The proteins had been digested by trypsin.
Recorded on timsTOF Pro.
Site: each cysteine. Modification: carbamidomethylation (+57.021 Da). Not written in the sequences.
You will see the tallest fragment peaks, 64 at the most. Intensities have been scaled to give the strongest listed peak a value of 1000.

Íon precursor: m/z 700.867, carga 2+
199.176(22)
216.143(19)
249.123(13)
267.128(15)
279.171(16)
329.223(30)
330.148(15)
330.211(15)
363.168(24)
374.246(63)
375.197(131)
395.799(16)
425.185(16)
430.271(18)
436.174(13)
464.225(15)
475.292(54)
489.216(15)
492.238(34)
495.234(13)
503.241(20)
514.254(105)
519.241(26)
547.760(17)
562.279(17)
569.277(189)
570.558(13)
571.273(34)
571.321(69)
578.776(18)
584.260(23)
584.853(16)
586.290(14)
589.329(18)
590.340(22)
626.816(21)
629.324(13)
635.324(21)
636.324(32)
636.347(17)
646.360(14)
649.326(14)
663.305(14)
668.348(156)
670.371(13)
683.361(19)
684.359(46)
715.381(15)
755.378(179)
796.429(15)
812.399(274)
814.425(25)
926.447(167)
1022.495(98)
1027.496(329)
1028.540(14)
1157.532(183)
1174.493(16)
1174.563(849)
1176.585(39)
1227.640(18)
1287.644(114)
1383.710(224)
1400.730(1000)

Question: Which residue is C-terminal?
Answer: It is arginine (R).

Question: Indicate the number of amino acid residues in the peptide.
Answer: It has 13 residues.

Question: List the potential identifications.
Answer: {"LIFTNGSVGHAER": "99%"}

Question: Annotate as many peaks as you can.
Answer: 249.123 int(FT) | 363.168 int(FTN) | 374.246 b3 | 375.197 y3 | 475.292 b4 | 495.234 y4-NH3 | 514.254 y10²⁺ | 569.277 y5 | 571.321 b5-H2O | 578.776 y11-H2O²⁺ | 589.329 b5 | 629.324 b6-NH3 | 635.324 y12-H2O²⁺ | 646.360 b6 | 668.348 y6 | 715.381 b7-H2O | 755.378 y7 | 812.399 y8 | 926.447 y9 | 1027.496 y10 | 1157.532 y11-NH3 | 1174.563 y11 | 1287.644 y12 | 1400.730 precursor

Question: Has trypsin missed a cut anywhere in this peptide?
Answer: No missed sites.